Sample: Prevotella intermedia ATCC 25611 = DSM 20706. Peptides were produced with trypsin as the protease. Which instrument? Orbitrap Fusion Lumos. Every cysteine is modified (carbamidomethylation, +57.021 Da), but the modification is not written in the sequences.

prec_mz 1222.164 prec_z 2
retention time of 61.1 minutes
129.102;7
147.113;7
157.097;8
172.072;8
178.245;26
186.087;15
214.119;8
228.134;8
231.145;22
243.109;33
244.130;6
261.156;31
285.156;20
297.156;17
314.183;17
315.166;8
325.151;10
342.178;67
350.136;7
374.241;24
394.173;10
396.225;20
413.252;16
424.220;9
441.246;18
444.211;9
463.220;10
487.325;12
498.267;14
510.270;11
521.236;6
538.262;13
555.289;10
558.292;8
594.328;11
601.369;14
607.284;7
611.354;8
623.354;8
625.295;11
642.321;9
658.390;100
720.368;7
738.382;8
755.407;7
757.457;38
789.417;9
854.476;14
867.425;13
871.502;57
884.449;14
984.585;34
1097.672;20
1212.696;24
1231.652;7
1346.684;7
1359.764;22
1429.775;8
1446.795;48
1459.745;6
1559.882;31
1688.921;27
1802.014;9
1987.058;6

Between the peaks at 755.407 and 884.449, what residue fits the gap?
The residue mass of glutamate (E) is 129.043, which matches the gap of 129.042.

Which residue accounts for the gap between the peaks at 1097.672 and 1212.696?
The two peaks differ by 115.024; this matches aspartate (D), residue mass 115.027.

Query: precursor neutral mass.
With 1.00728 as the proton mass, (m/z − 1.00728) × 2 = 2442.313 Da.

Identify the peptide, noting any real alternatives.
1. VGGQVNSLELSFDIINVGNLLNK | 99%

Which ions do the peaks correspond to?
129.102 → a2
147.113 → y1
157.097 → b2
172.072 → int(GN)
186.087 → int(GQ)
214.119 → b3
228.134 → int(QV)
243.109 → int(GGQ)
244.130 → y2-NH3
261.156 → y2
285.156 → int(GQV)
297.156 → int(NSL-H2O)
314.183 → a4
315.166 → int(NSL)
325.151 → b4-NH3
342.178 → b4
350.136 → int(SFD)
374.241 → y3
413.252 → a5
424.220 → b5-NH3
441.246 → b5
444.211 → int(NSLE)
463.220 → int(LSFD)
487.325 → y4
538.262 → b6-NH3
555.289 → b6
601.369 → y5
625.295 → b7-NH3
642.321 → b7
658.390 → y6
738.382 → b8-NH3
755.407 → b8
757.457 → y7
854.476 → y8-NH3
867.425 → b9-NH3
871.502 → y8
884.449 → b9
984.585 → y9
1097.672 → y10
1212.696 → y11
1359.764 → y12
1429.775 → y13-NH3
1446.795 → y13
1459.745 → b14
1559.882 → y14
1688.921 → y15
1802.014 → y16

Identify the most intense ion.
Identity of m/z 658.390: y6 - the last 6 residues (GNLLNK), charge 1+.